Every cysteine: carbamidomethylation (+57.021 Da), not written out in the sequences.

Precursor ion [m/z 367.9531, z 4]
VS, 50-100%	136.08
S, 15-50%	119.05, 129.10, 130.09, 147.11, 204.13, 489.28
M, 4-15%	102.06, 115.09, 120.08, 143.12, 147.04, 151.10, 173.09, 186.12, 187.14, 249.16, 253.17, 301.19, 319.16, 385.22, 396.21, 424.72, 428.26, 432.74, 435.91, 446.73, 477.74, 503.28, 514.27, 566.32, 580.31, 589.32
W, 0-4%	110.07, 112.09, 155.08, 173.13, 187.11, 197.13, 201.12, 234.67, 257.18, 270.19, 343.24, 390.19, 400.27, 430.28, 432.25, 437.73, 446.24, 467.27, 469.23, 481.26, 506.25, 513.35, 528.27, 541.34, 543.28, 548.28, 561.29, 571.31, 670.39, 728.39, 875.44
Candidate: YLRDYSRTIPGK, 0.99
Mods: none
Molecular formula: C66H105N19O19
Calculated mass: 1467.7834 Da
Bond coverage: 7 of 11
Taxon: Mus musculus
Peak annotations: 112.09 is immonium R-17 | 129.10 is y1-18 | 130.09 is y1-17 | 136.08 is immonium Y | 147.11 is y1 | 151.10 is y3^2 | 155.08 is internal-PG | 186.12 is y2-18 | 187.11 is y2-17 | 204.13 is y2 | 249.16 is a2 | 270.19 is internal-LR | 301.19 is y3 | 385.22 is internal-LRD | 435.91 is y11^3 | 469.23 is b7-17^2 | 477.74 is b7^2 | 528.27 is b8^2 | 548.28 is b4

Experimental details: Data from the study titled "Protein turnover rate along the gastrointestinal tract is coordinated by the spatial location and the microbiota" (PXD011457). Source species: Mus musculus. The study measures protein turnover and expression of intestinal epithelial cell proteins in mice by in vivo stable isotope labelling over time. Five intestinal segments are compared, and germ-free mice are compared with conventionally raised mice. Digestion was done with trypsin. Fragmentation was done with HCD.